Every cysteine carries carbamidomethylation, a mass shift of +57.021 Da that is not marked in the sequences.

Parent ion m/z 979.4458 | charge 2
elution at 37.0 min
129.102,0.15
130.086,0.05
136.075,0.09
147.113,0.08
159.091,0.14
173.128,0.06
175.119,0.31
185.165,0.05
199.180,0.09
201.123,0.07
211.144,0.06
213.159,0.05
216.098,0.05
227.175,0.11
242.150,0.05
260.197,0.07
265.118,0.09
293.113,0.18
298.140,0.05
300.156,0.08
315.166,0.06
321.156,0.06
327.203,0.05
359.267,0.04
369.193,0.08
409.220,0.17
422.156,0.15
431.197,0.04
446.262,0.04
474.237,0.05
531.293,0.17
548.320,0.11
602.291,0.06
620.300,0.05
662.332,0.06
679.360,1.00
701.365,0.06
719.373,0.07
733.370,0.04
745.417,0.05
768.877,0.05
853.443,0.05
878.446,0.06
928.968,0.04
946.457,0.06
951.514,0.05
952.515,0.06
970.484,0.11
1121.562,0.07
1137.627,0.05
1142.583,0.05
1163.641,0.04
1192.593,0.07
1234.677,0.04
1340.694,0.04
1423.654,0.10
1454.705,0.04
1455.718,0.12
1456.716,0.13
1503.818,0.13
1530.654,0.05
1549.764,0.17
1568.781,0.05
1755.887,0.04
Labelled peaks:
129.102,y1-H2O
130.086,y1-NH3
136.075,immonium Y
147.113,y1
260.197,y2
265.118,a2
293.113,b2
422.156,b3
446.262,y4
662.332,y6
733.370,y7
768.877,y14²⁺
1121.562,y10
1192.593,y11
1423.654,y13
Proposed peptide: YEEICAAMKEASEGELK - 99%
Theoretical neutral mass: 1956.8809 Da
Mass error: -2.0 ppm
Share of listed intensity explained: 22%
Taxon: Prevotella intermedia

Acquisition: The sample originates from Prevotella intermedia ATCC 25611 = DSM 20706. Conditions of this sample: strain: ATCC 25611; medium: brain-heart infusion and tryptic soy broth with hemin, vitamin K and cysteine; time: 24 h growth. Proteolytic enzyme: trypsin. Data acquired on Orbitrap Fusion Lumos.